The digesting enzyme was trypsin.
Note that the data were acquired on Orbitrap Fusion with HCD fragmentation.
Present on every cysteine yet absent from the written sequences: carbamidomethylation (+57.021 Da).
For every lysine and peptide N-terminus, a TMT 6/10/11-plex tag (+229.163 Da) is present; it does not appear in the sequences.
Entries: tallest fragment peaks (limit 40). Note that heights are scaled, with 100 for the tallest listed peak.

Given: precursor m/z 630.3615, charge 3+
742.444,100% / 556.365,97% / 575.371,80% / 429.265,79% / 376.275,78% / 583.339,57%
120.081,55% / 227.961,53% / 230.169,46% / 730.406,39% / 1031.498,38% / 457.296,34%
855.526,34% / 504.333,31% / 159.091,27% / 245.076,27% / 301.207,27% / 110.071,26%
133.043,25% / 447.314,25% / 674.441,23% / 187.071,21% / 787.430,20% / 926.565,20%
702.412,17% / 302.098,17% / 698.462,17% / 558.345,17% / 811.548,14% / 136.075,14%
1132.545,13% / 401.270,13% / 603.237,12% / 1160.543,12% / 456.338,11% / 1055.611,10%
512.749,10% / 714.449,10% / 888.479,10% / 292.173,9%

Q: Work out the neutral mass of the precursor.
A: The neutral mass is 1888.063 Da, from (m/z − 1.00728) × 3.

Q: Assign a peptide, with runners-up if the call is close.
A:
1) NIVWIAECVAQK | secure

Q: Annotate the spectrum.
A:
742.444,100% b4 / 556.365,97% b3 / 575.371,80% y3 / 429.265,79% n/a / 376.275,78% y1 / 583.339,57% n/a
120.081,55% n/a / 227.961,53% n/a / 230.169,46% cleaved tag / 730.406,39% n/a / 1031.498,38% n/a / 457.296,34% b2
855.526,34% b5 / 504.333,31% y2 / 159.091,27% imm. W / 245.076,27% n/a / 301.207,27% n/a / 110.071,26% n/a
133.043,25% imm. C(cam) / 447.314,25% n/a / 674.441,23% y4 / 187.071,21% n/a / 787.430,20% n/a / 926.565,20% b6
702.412,17% n/a / 302.098,17% n/a / 698.462,17% n/a / 558.345,17% y3-NH3 / 811.548,14% n/a / 136.075,14% n/a
1132.545,13% n/a / 401.270,13% n/a / 603.237,12% n/a / 1160.543,12% n/a / 456.338,11% n/a / 1055.611,10% b7
512.749,10% n/a / 714.449,10% a4 / 888.479,10% n/a / 292.173,9% n/a

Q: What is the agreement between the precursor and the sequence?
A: From the calculated m/z, 630.3622, an error of -1.0 ppm follows.

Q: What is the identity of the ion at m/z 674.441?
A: The peak at m/z 674.441 is y4: the last 4 residues (VAQK), charge 1+.

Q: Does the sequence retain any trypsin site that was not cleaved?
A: No.

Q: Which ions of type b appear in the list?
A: b2, b3, b4, b5, b6 and b7.